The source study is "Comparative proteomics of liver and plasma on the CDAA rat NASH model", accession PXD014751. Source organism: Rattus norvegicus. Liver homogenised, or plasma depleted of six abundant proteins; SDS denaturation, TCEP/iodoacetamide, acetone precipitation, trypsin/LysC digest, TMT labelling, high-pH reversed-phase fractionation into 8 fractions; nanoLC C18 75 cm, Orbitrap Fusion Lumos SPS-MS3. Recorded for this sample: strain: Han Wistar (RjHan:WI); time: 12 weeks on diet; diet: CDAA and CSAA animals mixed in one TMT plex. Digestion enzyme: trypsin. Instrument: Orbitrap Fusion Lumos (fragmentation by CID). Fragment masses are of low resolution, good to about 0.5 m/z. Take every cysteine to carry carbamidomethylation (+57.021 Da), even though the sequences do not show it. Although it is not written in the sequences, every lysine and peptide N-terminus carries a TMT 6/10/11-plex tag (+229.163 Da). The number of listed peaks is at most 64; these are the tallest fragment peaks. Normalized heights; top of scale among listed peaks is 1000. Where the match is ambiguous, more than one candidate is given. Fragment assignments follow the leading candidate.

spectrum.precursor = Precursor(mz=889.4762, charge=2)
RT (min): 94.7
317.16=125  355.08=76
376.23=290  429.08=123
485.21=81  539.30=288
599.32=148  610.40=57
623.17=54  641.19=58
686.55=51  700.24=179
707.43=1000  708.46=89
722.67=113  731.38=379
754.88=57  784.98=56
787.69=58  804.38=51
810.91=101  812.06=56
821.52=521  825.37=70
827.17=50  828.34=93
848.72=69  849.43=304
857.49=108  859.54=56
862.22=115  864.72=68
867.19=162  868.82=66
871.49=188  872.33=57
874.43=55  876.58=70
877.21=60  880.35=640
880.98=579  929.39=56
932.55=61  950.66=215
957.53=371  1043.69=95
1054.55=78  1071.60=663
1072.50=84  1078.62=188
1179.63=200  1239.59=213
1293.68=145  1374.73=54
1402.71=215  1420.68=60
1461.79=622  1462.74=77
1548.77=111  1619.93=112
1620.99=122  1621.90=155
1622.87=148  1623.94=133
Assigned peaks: 376.23 [y1], 539.30 [y2], 610.40 [y3], 707.43 [y4], 821.52 [y5], 950.66 [y6], 1078.62 [y7], 1179.63 [y8], 1293.68 [y9], 1461.79 [y11], 731.38 [y11^2], 317.16 [b1], 485.21 [b3], 599.32 [b4], 828.34 [b6], 957.53 [b7], 1071.60 [b8], 1239.59 [b10], 1402.71 [b11], 804.38 [y5-NH3], 932.55 [y6-H2O], 1054.55 [b8-NH3], 1374.73 [a11], 880.35 [prec-H2O^2], 708.46 [y4 13C], 1072.50 [b8 13C], 1462.74 [y11 13C]
Peptide candidates:
1. SPANTQENPAYK, probability 99%
Modified residues: only the fixed ones
Formula: C72[13C]8H126N18[15N]2O25
Theoretical neutral mass: 1776.9412 Da
Mass error: -1.9 ppm
Explained intensity: 63%
Cleavages seen: 10 of 11
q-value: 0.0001
Species: Rattus norvegicus
Precursor neutral mass: 1776.938 Da
Residues the ladder does not order: P2-A3